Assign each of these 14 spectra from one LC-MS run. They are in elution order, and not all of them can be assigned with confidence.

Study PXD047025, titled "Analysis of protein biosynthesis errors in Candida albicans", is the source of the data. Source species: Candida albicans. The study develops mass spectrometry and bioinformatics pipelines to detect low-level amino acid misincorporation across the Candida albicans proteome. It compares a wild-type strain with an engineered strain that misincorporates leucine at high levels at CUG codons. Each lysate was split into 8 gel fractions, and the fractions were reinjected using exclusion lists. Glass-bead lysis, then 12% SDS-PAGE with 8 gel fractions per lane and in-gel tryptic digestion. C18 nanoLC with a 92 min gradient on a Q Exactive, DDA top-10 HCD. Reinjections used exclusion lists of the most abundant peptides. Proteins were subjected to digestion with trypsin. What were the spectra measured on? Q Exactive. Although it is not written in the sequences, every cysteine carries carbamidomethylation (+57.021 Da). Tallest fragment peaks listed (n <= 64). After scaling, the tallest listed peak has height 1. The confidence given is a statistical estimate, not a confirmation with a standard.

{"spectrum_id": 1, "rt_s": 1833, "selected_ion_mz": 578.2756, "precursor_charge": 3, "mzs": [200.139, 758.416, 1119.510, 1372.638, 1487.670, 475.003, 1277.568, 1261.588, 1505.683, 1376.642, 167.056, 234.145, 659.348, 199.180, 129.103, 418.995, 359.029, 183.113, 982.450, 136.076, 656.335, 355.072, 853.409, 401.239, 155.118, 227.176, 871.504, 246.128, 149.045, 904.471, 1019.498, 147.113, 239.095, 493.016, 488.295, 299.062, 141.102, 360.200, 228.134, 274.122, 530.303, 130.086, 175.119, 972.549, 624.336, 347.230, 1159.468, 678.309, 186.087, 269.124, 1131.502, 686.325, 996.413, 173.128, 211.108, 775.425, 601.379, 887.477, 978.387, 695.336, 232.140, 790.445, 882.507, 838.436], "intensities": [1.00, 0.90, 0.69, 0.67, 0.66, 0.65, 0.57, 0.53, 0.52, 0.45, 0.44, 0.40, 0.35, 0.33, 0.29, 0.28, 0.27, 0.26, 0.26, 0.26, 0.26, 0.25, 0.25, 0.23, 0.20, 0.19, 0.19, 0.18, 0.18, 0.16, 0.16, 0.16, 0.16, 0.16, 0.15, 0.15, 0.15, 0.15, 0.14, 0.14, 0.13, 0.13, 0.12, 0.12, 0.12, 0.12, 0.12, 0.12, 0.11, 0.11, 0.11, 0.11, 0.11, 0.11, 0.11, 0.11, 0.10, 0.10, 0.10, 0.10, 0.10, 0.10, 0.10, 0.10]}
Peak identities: y_1 +K at 147.11 | y_2 +S at 234.15 | y_3 +L at 347.23 | y_5 +NY at 624.34 | y_7 +ND at 853.41 | y_8 +E at 982.45 | y_9 +H at 1119.51 | y_11 +GT at 1277.57 | y_12 +V at 1376.64 | y_13 +E at 1505.68 | b_2 +NI at 228.13 | y_1-H2O at 129.10 | y_1-NH3 at 130.09 | y_13-H2O at 1487.67 | b_2-NH3 at 211.11 | a_2 at 200.14 | immonium Y at 136.08
Matches: {"NIEVGTHENDNYLSK": "99%"}
Elemental formula: C73H113N21O28 | Error: -0.8 ppm | Matched intensity: 38% | Cleavages seen: 10 of 14 | From protein: Uncharacterized protein (CAALFM_C404760CA, A0A1D8PM63) | Order not shown by the fragments: N1-I2, G5-T6, N9-D10, N11-Y12

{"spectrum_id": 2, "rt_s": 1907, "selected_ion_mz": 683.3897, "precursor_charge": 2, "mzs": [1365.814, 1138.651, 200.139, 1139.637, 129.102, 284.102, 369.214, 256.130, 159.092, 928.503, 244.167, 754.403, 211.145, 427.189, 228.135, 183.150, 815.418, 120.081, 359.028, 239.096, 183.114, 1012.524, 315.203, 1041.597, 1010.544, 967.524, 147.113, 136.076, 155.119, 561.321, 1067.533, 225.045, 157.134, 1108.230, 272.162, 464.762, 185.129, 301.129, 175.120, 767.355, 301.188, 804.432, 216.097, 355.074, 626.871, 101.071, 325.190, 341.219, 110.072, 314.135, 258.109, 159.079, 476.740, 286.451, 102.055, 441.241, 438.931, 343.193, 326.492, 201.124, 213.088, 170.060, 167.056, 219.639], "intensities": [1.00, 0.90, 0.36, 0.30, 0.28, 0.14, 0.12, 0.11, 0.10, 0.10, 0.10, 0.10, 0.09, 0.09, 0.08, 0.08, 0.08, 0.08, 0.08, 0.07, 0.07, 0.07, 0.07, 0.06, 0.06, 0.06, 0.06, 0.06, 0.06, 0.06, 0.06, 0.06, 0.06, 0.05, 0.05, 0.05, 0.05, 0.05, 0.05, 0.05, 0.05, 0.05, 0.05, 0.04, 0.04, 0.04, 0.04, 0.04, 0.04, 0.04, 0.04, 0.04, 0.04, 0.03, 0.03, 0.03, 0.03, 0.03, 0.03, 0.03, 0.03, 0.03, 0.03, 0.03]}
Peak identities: y_1 +K at 147.11 | y_6 at 815.42 | y_7 +L at 928.50 | y_7^2 at 464.76 | y_8 +L at 1041.60 | y_9 +P at 1138.65 | b_2 +NL at 228.14 | b_3 +P at 325.19 | y_1-H2O at 129.10 | y_9-NH3^2 at 561.32 | a_2 at 200.14 | int. LLN at 341.22 | immonium H at 110.07 | immonium F at 120.08
Matches: {"NLPLLNNHFRK": "95%"}
Elemental formula: C62H100N20O15 | Error: -2.1 ppm | Matched intensity: 36% | Cleavages seen: 5 of 10 | From protein: Large ribosomal subunit protein eL13 (RPL13, O59931) | Order not shown by the fragments: N1-L2, N6-R10

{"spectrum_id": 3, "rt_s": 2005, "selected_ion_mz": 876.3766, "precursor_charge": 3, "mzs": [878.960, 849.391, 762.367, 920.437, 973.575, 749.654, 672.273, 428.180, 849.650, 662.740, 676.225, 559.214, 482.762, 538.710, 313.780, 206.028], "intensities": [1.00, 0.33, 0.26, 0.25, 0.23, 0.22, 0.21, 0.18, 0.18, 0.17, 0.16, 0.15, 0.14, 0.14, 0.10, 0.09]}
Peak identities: y_7 at 762.37 | y_9 +AS at 920.44 | b_4 at 428.18 | b_6 +PM(ox) at 672.27
Matches: {"SPENPM(ox)NQDTNVSYNASGEDISNK": "60%"}

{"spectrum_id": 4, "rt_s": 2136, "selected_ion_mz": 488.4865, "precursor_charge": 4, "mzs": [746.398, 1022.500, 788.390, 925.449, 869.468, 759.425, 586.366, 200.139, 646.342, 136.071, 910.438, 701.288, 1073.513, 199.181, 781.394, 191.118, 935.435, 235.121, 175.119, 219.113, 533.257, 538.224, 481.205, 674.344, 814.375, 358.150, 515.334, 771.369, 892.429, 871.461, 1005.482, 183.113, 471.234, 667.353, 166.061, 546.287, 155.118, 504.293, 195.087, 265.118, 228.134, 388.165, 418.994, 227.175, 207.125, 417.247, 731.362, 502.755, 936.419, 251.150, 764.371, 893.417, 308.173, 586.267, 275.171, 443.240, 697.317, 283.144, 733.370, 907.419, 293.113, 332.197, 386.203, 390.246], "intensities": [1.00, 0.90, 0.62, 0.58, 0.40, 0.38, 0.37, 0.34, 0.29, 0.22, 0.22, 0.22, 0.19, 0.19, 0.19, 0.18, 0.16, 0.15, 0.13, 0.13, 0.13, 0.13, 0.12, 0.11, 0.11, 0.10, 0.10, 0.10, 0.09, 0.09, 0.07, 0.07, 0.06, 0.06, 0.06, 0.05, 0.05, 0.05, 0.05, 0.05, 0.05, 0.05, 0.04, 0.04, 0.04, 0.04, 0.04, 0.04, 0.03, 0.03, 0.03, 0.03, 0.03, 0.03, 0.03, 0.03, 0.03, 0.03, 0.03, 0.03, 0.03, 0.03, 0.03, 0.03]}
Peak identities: y_1 +R at 175.12 | y_3 +SK at 390.25 | y_4 +N at 504.29 | y_5 +Y at 667.35 | y_6 +N at 781.39 | y_7 +E at 910.44 | y_8 +Y at 1073.51 | b_2 +AK at 200.14 | b_7 at 731.36 | y_6-NH3 at 764.37 | y_7-H2O at 892.43 | y_7-NH3 at 893.42 | b_2-NH3 at 183.11
Matches: {"AKSTIDDFYENYNSKR": "99%"}
Elemental formula: C85H127N23O30 | Error: +2.5 ppm | Matched intensity: 16% | Cleavages seen: 9 of 15 | From protein: Clathrin light chain (CLC1, Q5AMQ2) | Order not shown by the fragments: A1-K2, S3-D7, S14-K15
Likely co-fragmented peptide: LLYGHLDDPHNQEIER, charge 4, m/z 487.99; its peaks: b_2 at 227.18 | y_3 at 417.25 | y_4 at 546.29 | y_5 at 674.34 | y_6 at 788.39 | y_7 at 925.45 | y_8 at 1022.50

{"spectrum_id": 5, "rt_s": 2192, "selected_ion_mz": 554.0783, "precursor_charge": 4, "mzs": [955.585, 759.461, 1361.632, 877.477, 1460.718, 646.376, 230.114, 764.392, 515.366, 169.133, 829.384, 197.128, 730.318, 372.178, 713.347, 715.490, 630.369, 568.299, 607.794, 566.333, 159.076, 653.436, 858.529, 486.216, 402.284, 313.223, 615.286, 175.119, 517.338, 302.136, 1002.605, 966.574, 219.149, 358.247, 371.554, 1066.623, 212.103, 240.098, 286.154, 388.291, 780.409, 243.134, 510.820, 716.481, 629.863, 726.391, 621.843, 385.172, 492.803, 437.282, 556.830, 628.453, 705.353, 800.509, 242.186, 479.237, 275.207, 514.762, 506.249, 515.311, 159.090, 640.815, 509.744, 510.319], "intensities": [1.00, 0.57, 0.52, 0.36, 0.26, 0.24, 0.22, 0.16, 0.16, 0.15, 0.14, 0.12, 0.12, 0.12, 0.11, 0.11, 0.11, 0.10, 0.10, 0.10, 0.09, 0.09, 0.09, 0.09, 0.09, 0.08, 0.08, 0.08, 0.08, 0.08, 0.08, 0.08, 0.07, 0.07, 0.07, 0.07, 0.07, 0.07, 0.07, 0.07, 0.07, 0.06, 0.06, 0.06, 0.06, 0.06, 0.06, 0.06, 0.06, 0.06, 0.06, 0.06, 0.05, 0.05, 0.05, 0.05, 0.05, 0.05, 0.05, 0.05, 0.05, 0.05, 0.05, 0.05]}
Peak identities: y_2 +KK at 275.21 | y_3 +L at 388.29 | y_4 +E at 517.34 | y_5 +E at 646.38 | y_6 +I at 759.46 | y_7 +V at 858.53 | y_8 +P at 955.59 | b_3 +KTK at 358.25 | b_6 +PVV at 653.44 | b_7 +F at 800.51 | b_9 +TT at 1002.61 | b_11^2 +QQ at 629.86 | b_15^3 at 566.33 | y_9-NH3 at 1066.62 | b_4-H2O at 437.28 | b_4-H2O^2 at 219.15 | b_9-H2O^2 at 492.80 | b_10-H2O^2 at 556.83 | int. IEE at 372.18 | int. PVIEE at 568.30
Matches: {"KTKPVVFTTQQPVIEELKK": "99%"}
Elemental formula: C102H173N25O29 | Error: +0.4 ppm | Matched intensity: 40% | Cleavages seen: 11 of 18 | From protein: Mitochondrial 54S ribosomal protein MRPL1 (CAALFM_C500030WA, A0A1D8PMT8) | Order not shown by the fragments: K1-K3, P4-V6

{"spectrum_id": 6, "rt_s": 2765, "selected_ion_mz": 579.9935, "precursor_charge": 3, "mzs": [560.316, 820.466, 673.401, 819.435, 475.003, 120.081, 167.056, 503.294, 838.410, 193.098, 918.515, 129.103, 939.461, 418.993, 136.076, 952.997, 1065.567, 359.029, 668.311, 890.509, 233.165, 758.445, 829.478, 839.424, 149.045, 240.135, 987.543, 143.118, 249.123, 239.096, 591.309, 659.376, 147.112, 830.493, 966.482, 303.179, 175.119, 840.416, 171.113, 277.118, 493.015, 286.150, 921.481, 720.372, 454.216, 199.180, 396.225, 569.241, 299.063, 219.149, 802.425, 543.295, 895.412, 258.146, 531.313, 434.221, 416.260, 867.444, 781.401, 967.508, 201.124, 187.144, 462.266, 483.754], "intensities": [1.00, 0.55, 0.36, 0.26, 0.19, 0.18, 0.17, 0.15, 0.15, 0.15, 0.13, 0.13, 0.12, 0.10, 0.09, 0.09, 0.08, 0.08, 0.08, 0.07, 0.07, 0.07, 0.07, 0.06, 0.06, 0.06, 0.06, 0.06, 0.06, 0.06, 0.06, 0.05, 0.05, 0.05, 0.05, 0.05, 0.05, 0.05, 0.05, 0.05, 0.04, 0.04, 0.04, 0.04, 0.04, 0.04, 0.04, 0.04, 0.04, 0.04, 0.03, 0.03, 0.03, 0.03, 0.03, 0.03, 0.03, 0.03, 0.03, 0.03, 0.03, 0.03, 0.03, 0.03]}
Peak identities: y_1 +R at 175.12 | y_3 +AG at 303.18 | y_4 +I at 416.26 | y_5 +S at 503.29 | y_6 +G at 560.32 | y_7 +I at 673.40 | y_8 +F at 820.47 | b_2^2 +KK at 129.10 | b_6 at 720.37 | b_7 +V at 819.44 | b_8 +V at 918.52 | b_9 +F at 1065.57 | y_3-NH3 at 286.15 | y_6-NH3 at 543.30 | a_8 at 890.51 | int. IG-CO at 143.12 | int. IG at 171.11 | int. SI at 201.12 | int. IGS-H2O at 240.14 | int. IGS at 258.15 | immonium F at 120.08 | immonium Y at 136.08
Matches: {"KKNYADVVFIGSIAGR": "99%"}
Elemental formula: C79H128N22O22 | Error: +0.8 ppm | Matched intensity: 57% | Cleavages seen: 10 of 15 | From protein: Oxidoreductase (CAALFM_C401510WA, Q5AML3) | Order not shown by the fragments: N3-D6, A14-G15

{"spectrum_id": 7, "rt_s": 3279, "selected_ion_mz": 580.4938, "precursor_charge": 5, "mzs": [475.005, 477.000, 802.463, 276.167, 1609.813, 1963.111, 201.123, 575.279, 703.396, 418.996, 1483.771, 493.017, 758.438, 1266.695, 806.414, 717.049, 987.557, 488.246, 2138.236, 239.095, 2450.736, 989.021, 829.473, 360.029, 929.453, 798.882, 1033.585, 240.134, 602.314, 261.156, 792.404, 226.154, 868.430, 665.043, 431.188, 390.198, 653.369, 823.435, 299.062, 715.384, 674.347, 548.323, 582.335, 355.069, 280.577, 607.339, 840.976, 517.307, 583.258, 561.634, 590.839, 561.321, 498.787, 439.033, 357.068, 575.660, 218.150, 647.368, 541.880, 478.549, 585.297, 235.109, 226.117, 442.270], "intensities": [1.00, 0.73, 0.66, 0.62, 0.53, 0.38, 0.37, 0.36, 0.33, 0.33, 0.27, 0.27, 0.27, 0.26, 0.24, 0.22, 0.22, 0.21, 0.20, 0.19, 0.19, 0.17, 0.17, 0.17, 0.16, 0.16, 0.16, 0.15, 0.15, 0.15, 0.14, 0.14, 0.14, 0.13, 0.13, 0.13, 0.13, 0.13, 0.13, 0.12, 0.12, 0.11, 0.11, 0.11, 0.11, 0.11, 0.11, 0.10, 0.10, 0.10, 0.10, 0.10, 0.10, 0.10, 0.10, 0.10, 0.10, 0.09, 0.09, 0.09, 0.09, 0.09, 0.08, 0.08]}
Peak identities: y_2 +TR at 276.17 | y_4 +PD at 488.25 | y_5 +S at 575.28 | y_6 +V at 674.35 | b_2 +SL at 201.12
Matches: {"SLPDNTIGKNYVNWLDKEHVSPDTR": "90%"}
Elemental formula: C127H196N36O42 | Error: +0.6 ppm | Matched intensity: 13% | Cleavages seen: 5 of 24 | From protein: Ubiquinone biosynthesis protein COQ4, mitochondrial (COQ4, Q5AI44) | Order not shown by the fragments: S1-L2, P3-H19, P22-D23, T24-R25

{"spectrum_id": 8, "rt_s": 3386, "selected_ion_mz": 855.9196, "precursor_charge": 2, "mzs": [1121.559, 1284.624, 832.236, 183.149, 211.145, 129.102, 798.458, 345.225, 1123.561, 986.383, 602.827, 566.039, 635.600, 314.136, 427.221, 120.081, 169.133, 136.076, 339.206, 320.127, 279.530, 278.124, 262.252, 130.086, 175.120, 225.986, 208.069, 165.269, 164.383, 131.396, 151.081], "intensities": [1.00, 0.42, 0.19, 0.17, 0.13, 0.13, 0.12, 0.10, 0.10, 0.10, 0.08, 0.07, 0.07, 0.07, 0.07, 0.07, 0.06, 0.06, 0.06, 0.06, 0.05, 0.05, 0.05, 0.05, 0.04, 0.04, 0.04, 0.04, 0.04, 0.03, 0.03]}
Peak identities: y_1 +R at 175.12 | y_3 +GI at 345.23 | y_10 at 1121.56 | y_11 +Y at 1284.62 | b_3 +TDP at 314.14 | b_4 +I at 427.22 | int. PI-CO at 183.15 | int. PI at 211.15 | immonium Y at 136.08
Matches: {"TDPIYPSYSNLDGIR": "90%"}
Elemental formula: C76H115N19O26 | Error: -0.8 ppm | Matched intensity: 57% | Cleavages seen: 5 of 14 | From protein: Uncharacterized protein (CAALFM_CR09810WA, A0A1D8PU26) | Order not shown by the fragments: T1-P3, P6-D12, G13-I14

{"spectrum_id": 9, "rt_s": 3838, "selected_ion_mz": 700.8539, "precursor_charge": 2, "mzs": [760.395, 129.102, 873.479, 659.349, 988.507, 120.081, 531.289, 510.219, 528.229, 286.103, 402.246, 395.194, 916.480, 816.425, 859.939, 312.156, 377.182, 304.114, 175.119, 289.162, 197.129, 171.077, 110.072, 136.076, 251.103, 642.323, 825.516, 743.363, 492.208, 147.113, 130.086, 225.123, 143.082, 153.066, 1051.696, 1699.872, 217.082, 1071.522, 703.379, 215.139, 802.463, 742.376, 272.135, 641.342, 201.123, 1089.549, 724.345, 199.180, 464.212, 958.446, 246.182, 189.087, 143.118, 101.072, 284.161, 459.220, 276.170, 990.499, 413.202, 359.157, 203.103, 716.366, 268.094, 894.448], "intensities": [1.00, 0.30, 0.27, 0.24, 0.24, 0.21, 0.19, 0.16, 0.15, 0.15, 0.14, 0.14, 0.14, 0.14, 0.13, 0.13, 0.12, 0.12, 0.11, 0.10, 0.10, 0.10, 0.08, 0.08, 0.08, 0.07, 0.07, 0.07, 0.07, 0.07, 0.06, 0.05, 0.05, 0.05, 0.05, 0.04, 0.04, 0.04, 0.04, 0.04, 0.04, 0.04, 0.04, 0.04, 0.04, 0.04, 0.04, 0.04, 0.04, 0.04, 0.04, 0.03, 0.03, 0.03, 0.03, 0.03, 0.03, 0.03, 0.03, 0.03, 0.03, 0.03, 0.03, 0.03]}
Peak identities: y_1 +R at 175.12 | y_2 +N at 289.16 | y_3 +L at 402.25 | y_4 +E at 531.29 | y_5 +Q at 659.35 | y_6 +T at 760.40 | y_7 +I at 873.48 | y_8 +D at 988.51 | y_9 +T at 1089.55 | b_2 +(pyro)-QI at 225.12 | b_3 +S at 312.16 | b_4 +T at 413.20 | b_5 +D at 528.23 | y_2-NH3 at 272.14 | y_5-H2O at 641.34 | y_5-NH3 at 642.32 | y_6-NH3 at 743.36 | b_4-H2O at 395.19 | b_5-H2O at 510.22 | b_7-H2O at 724.35 | a_2 at 197.13 | a_3 at 284.16 | int. ST-H2O at 171.08 | int. ST at 189.09 | int. IS at 201.12 | int. IT at 215.14 | int. TD at 217.08 | int. STD-H2O at 286.10 | int. STD at 304.11 | int. TQE at 359.16 | immonium Q at 101.07
Matches: {"(pyro)-QISTDITQELNR": "99%"}
Elemental formula: C58H97N17O23 | Error: -0.8 ppm | Matched intensity: 64% | Cleavages seen: 10 of 11 | From protein: Pyridoxamine 5'-phosphate oxidase Alr4036 family FMN-binding domain-containing protein (CAALFM_C703200CA, A0A1D8PRA8) | Order not shown by the fragments: Q1-I2

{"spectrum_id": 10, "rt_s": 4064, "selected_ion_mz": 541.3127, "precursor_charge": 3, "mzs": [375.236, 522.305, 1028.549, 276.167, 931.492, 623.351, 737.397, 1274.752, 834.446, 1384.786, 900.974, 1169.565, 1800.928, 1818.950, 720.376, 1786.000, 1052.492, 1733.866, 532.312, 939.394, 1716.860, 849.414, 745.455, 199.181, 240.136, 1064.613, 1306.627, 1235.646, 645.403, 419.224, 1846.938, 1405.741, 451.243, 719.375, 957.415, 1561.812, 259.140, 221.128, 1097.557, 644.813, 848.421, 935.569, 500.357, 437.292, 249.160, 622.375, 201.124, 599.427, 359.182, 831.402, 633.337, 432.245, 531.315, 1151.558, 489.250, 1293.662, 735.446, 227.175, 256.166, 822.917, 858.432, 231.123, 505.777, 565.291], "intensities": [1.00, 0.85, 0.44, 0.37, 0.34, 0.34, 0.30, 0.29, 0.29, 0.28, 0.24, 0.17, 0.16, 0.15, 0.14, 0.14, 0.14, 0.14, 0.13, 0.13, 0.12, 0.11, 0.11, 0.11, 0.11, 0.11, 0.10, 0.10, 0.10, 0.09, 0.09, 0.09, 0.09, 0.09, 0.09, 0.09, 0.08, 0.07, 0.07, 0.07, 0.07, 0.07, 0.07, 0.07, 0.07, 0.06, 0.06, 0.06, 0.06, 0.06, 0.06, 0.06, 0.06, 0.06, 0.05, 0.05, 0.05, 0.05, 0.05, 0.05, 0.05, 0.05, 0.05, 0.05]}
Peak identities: y_4 at 432.25 | y_5 +V at 531.32 | y_7 +TL at 745.46 | b_2 +FK at 276.17 | b_3 +V at 375.24 | b_2-NH3 at 259.14
Matches: {"FKVYEPLTLVGLDK": "90%"}
Elemental formula: C78H124N16O21 | Error: +2.2 ppm | Matched intensity: 18% | Cleavages seen: 5 of 13 | From protein: Small ribosomal subunit protein uS9 (RPS16A, A0A1D8PCW6) | Order not shown by the fragments: F1-K2, Y4-L7, T8-L9, G11-K14

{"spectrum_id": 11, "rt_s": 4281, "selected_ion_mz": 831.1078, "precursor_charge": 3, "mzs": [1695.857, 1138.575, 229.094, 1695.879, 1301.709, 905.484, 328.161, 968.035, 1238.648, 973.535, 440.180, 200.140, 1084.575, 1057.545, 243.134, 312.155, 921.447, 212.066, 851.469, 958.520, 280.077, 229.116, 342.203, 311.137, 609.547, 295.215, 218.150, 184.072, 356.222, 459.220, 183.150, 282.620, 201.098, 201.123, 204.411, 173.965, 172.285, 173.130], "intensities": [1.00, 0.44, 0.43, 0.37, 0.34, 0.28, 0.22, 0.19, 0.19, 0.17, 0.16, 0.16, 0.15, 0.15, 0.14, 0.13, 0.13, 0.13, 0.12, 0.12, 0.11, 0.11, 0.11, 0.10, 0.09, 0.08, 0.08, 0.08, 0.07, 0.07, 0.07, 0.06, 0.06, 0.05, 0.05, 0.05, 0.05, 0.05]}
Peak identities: y_2 +AK at 218.15 | y_7 at 851.47 | y_10 +TAD at 1138.58 | y_15 at 1695.86 | b_2 +NN at 229.09 | b_3 +V at 328.16 | b_17^2 at 958.52 | y_2-H2O at 200.14 | y_2-NH3 at 201.12 | b_2-NH3 at 212.07 | b_3-NH3 at 311.14 | b_4-NH3 at 440.18 | a_2 at 201.10 | int. EL at 243.13 | int. PVD at 312.16 | int. VEL at 342.20
Matches: {"NNVELILPVDFVTADKFDKDAK": "90%"}
Elemental formula: C113H179N27O36 | Error: +0.4 ppm | Matched intensity: 54% | Cleavages seen: 7 of 21 | From protein: Phosphoglycerate kinase (PGK1, P46273) | Order not shown by the fragments: E4-L7, P8-V12, T13-D15, K16-F17, D18-D20, A21-K22

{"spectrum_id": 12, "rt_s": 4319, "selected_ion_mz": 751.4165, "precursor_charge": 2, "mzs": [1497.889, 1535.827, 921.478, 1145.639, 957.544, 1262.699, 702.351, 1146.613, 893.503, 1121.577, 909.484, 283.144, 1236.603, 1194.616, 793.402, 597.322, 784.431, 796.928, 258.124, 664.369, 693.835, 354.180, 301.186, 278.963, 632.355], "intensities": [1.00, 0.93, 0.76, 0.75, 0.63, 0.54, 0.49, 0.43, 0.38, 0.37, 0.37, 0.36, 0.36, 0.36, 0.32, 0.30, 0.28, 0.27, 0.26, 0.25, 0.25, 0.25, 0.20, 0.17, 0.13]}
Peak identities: y_11 at 1145.64 | b_2 +WA at 258.12
Matches: {"WAVSEAVELGIISK": "60%"}

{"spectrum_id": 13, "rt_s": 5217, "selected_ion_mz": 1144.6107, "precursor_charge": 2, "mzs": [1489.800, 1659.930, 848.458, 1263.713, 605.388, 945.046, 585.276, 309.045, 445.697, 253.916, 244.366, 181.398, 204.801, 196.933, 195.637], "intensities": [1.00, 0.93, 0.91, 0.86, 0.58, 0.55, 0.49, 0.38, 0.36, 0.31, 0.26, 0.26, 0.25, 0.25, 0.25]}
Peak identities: y_5 at 605.39 | y_8 +AGD at 848.46 | y_14 at 1489.80 | y_16 +GI at 1659.93
Matches: {"TLDEGLGINLTVVDAGDLFLGR": "60%"}

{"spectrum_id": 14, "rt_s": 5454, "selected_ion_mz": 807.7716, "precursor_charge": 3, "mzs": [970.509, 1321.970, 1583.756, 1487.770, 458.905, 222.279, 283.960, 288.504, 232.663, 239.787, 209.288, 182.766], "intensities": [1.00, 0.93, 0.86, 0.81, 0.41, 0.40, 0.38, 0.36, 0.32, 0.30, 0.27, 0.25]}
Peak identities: b_11 at 970.51
Matches: {"SEGAGALLTGLGPTILGYSLQGAFK": "60%"}